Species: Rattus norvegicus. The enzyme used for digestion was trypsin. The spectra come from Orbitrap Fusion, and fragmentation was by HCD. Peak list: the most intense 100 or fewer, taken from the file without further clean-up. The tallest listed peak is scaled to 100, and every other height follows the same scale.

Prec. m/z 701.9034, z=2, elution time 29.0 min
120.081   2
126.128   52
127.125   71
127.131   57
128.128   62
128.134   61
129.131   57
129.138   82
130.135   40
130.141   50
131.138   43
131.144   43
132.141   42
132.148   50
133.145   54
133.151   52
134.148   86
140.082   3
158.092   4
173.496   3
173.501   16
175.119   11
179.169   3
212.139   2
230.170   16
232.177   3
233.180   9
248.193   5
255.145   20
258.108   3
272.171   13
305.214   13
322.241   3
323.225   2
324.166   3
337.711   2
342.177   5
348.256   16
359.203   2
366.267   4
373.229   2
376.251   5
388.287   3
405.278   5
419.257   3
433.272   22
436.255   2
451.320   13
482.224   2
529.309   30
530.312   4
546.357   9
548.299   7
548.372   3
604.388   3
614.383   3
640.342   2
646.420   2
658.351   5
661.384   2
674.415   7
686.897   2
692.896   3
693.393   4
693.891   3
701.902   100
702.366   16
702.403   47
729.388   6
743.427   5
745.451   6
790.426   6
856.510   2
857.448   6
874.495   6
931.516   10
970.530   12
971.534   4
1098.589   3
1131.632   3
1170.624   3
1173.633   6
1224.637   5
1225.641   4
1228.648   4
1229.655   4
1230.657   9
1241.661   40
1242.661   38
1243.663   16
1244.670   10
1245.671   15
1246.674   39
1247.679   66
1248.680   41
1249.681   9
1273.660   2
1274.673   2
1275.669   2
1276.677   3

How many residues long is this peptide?
Peptide length = 10 residues.

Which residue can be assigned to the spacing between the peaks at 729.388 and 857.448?
Measured gap 128.060 versus residue mass 128.059: a match to glutamine (Q).

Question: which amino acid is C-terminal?
Arginine, symbol R.

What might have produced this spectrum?
1. [+304.2071]-QLQAEGLSPR (prob. 0.99)

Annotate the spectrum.
parent++	701.902
reporter	134.148
reporter	129.138
reporter	127.125
reporter	128.128
reporter	128.134
reporter	127.131
reporter	129.131
reporter	133.145
reporter	133.151
reporter	126.128
reporter	132.148
reporter	130.141
parent++ iso1	702.403
reporter	131.138
reporter	131.144
reporter	132.141
reporter	130.135
y5	529.309
b1	433.272
y2-NH3	255.145
whole tag	305.214
y2	272.171
y9	970.530
y1	175.119
b6	931.516
b2	546.357
b3	674.415
b4	745.451
y8	857.448
b5	874.495
y7	729.388
y6	658.351
y3-NH3	342.177
a1	405.278
parent-NH3++	693.393
y9 iso1	971.534
y1-NH3	158.092
y5 iso1	530.312
b8	1131.632
parent-NH3++ iso1	693.891
parent-H2O++	692.896
int AEG	258.108
y3	359.203
y6-H2O	640.342
a3	646.420

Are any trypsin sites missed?
None.

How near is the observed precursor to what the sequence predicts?
The m/z calculates to 701.9023, so the error is +1.6 ppm.

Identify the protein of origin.
Carbonyl reductase [NADPH] 3 (Cbr3, B2GV72), residues 49 to 58 (shared; other genes: 3).

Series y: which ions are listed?
y1, y2, y3, y5, y6, y7, y8 and y9.